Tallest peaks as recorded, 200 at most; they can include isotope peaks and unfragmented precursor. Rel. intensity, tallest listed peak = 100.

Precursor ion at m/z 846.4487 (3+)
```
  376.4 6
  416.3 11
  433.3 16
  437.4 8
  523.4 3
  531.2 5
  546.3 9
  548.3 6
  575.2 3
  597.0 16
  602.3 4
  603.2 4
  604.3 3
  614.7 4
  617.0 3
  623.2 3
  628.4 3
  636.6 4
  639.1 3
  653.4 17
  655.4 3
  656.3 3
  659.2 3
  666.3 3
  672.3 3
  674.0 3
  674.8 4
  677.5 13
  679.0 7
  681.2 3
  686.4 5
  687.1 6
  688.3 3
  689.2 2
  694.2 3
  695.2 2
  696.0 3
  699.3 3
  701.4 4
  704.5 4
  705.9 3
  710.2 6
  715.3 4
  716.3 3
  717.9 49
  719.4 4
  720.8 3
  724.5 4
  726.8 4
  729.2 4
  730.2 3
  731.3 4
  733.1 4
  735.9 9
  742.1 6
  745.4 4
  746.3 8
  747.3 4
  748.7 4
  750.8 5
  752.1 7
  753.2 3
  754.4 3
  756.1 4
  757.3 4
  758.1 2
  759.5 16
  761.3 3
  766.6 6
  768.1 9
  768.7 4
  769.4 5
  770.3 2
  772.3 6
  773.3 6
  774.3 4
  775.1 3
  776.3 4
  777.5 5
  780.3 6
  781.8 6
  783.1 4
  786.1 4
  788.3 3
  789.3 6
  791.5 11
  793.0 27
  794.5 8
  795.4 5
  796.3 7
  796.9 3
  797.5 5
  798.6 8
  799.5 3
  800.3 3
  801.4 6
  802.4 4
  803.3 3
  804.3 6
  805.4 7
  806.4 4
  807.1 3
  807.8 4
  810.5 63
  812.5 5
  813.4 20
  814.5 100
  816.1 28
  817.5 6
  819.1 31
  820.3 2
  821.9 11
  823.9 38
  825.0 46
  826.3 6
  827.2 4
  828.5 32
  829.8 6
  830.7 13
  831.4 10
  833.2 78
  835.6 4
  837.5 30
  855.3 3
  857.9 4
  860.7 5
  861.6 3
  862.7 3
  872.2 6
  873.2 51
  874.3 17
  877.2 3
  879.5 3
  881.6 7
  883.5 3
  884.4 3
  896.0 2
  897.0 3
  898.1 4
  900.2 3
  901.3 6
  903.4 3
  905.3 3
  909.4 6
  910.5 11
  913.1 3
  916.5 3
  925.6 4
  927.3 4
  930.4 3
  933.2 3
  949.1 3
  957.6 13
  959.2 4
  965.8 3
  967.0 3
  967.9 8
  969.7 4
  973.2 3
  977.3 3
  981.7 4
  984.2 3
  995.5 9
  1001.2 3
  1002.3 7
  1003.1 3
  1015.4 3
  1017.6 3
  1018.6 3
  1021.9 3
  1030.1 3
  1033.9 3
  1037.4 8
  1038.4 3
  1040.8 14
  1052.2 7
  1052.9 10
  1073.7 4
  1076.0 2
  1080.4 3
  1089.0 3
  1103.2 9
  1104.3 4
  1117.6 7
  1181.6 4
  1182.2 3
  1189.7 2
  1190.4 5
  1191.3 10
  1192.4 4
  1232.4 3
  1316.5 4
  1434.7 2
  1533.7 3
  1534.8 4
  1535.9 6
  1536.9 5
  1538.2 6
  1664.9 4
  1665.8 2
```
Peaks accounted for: y2 = 433.3, y3 = 548.3, y4 = 677.5, y6(2+) = 437.4, b6(2+) = 597.0, b7(2+) = 653.4, b8 = 1434.7, b8(2+) = 717.9, b9 = 1535.9, b10 = 1664.9, b10(2+) = 833.2, b13(2+) = 995.5, b14(2+) = 1052.9, b3-H2O = 813.4, b3-NH3 = 814.5, b10-H2O(2+) = 823.9, b3(2+) or y2-NH3 = 416.3, b9-H2O(2+) or y5-NH3 = 759.5, y6 or b11-NH3(2+) = 873.2, b9 iso1 = 1536.9, b10 iso1 = 1665.8
Top hit: [+229.1629]-K[+229.1629]EDTEMLETEPVEDGK[+229.1629]
ID confidence: very high, 99%
Modified residues: a TMT 6/10/11-plex tag on the N-terminus, a TMT 6/10/11-plex tag on K1 and a TMT 6/10/11-plex tag on K16
Elemental formula: C100[13C]12H184N21[15N]3O39S
Precursor error: +2.2 ppm
Matched intensity: 31%
Backbone bonds with an ion: 8 of 15
Taxon: Homo sapiens
Observed mass: 2536.324 Da

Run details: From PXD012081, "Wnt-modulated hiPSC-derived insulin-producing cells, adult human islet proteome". Sample species: Homo sapiens. Conditions of this sample: run type: fraction series; material: hiPSC-derived pancreatic endocrine cells and adult pancreatic islets (mixed in TMT pool); extract: basic pH reversed-phase peptide fraction. Proteins were cut into peptides with trypsin. Mass spectrometer Orbitrap Fusion, fragmentation CID. Fragment tolerance: 0.5 m/z.